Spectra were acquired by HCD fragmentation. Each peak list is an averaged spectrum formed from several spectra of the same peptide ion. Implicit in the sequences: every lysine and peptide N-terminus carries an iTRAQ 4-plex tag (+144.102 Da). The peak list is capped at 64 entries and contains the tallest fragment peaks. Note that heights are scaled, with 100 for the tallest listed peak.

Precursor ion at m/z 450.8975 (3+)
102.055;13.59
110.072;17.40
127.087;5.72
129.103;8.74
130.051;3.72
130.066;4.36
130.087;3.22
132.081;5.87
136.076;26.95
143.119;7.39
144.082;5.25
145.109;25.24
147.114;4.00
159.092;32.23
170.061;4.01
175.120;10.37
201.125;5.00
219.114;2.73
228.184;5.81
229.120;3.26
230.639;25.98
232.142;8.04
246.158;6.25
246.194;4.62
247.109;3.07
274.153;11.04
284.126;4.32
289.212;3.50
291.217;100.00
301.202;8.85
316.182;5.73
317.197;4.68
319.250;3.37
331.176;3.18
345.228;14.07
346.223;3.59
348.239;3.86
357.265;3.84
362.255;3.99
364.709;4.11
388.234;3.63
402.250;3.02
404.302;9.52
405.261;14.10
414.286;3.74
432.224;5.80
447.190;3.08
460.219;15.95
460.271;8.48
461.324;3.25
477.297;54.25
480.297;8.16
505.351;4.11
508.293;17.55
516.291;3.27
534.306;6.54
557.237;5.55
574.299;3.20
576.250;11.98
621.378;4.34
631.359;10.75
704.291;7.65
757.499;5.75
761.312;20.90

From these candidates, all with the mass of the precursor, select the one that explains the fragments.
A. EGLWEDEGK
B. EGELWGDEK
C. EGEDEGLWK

Select C (EGEDEGLWK). How many b and y ions match? 5 for A, 4 for B and 7 for C.

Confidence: 99%
Annotated peaks:
| m/z | ion |
|---|---|
| 291.217 | y1 |
| 477.297 | y2 |
| 274.153 | b1 |
| 331.176 | b2 |
| 460.219 | b3 |
| 704.291 | b5 |
| 761.312 | b6 |
| 460.271 | y2-17 |
| 230.639 | y2-17^2 |
| 557.237 | b4-18 |
| 246.158 | a1 |
| 432.224 | a3 |
| 102.055 | immonium E |
| 159.092 | immonium W |
| 145.109 | intact tag |